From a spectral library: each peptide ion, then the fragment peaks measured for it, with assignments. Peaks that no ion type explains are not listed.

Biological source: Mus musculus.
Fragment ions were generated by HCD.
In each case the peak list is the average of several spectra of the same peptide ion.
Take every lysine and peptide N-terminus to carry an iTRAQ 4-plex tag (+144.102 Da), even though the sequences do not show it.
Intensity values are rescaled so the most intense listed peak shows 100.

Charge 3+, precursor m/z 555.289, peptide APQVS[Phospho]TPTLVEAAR
145.109 [9.7] <tag ion>
158.093 [12.7] <y(1)-NH3+>
171.113 [17.2] <internal-TP-CO>
175.119 [39.7] <y(1)+>
181.097 [18.5] <internal-TP-H2O>
188.151 [10.5] <a(1)+>
199.108 [13.5] <internal-TP>
216.146 [18.6] <b(1)+>
226.119 [18.1] <internal-PQ>
246.156 [7.0] <y(2)+>
300.168 [8.1] <y(3)-NH3+>
317.194 [41.3] <y(3)+>
325.188 [11.0] <internal-PQV>
413.266 [10.0] <a(3)+>
428.229 [8.1] <y(4)-H2O+>
428.749 [14.2] <y(8)++>
429.256 [9.2] <y(8)++ M+1>
441.258 [58.3] <b(3)+>
446.237 [94.3] <y(4)+>
540.328 [24.4] <b(4)+>
545.303 [100.0] <y(5)+>
609.350 [14.3] <b(5)-H3PO4+>
658.389 [60.7] <y(6)+>
710.396 [26.0] <b(6)-H3PO4+>
759.436 [54.1] <y(7)+>
838.477 [18.2] <y(8)-H2O+>
856.491 [54.0] <y(8)+>
Est. probability: 0.85
Competing matches: APQVST[Phospho]PTLVEAAR (0.10)

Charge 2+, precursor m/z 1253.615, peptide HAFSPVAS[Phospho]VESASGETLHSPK
110.071 [9.4] <imm. H>
145.109 [24.9] <tag ion>
225.098 [4.0] <internal-HS>
282.167 [20.3] <b(1)+>
291.214 [25.9] <y(1)+>
353.205 [30.4] <b(2)+>
388.267 [100.0] <y(2)+>
457.285 [6.3] <y(3)-H2O+>
472.278 [12.5] <a(3)+>
473.275 [3.2] <a(3)+ M+1>
475.300 [31.5] <y(3)+>
500.273 [23.4] <b(3)+>
559.312 [6.0] <a(4)+>
569.295 [44.3] <b(4)-H2O+>
587.305 [21.0] <b(4)+>
594.347 [10.8] <y(4)-H2O+>
612.357 [18.0] <y(4)+>
755.437 [6.9] <a(6)+>
783.433 [11.5] <b(6)+>
826.491 [9.2] <y(6)+>
854.459 [5.9] <b(7)+>
923.483 [7.5] <b(8)-H3PO4+>
1012.561 [6.2] <y(8)+>
1022.546 [4.0] <b(9)-H3PO4+>
1257.655 [6.8] <y(11)+>
1368.699 [4.2] <y(12)-H2O+>
1386.702 [4.7] <y(12)+>
1582.765 [4.4] <b(15)-H3PO4+>
1625.834 [8.5] <y(15)-H3PO4+>
1821.952 [15.8] <y(17)-H3PO4+>
Est. probability: 0.95